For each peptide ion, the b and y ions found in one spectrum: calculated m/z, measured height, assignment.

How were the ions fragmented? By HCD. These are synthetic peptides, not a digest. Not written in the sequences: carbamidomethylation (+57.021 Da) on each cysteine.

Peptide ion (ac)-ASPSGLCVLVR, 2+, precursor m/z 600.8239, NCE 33
175.119	23% "y_1"
201.087	9% "b_2"
274.187	13% "y_2"
298.140	2% "b_3"
323.689	1% "y_5^2"
380.231	2% "y_6^2"
385.172	2% "b_4"
387.271	16% "y_3"
408.742	1% "y_7^2"
452.258	2% "y_8^2"
486.340	14% "y_4"
500.784	100% "y_9^2"
544.300	13% "y_10^2"
555.277	2% "b_6"
646.370	50% "y_5"
759.455	15% "y_6"
816.476	51% "y_7"
903.508	72% "y_8"
1000.561	29% "y_9"
1087.593	1% "y_10"

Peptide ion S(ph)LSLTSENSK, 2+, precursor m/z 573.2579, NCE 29
147.113	20% "y_1"
234.145	7% "y_2"
281.090	17% "b_2"
348.188	11% "y_3"
368.122	12% "b_3"
477.230	7% "y_4"
564.262	51% "y_5"
665.310	100% "y_6"
778.394	36% "y_7"
865.426	42% "y_8"

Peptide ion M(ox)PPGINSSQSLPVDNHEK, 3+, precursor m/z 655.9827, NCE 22
245.095	8% "b_2"
419.706	46% "y_7^2"
476.248	5% "y_8^2"
512.254	2% "b_5"
519.764	3% "y_9^2"
527.257	2% "y_4"
583.794	3% "y_10^2"
626.297	3% "b_6"
627.310	1% "y_11^2"
642.284	3% "y_5"
713.329	3% "b_7"
727.847	5% "y_13^2"
741.353	3% "y_6"
800.361	4% "b_8"
812.900	3% "y_15^2"
838.405	100% "y_7"
861.426	56% "y_16^2"
909.953	10% "y_17^2"
928.419	4% "b_9"
951.489	4% "y_8"
1015.451	17% "b_10"
1038.521	9% "y_9"
1128.535	10% "b_11"

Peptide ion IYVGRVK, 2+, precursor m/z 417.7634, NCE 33
147.113	24% "y_1"
277.155	11% "b_2"
361.221	6% "y_6^2"
459.304	34% "y_4"
558.372	100% "y_5"
721.436	69% "y_6"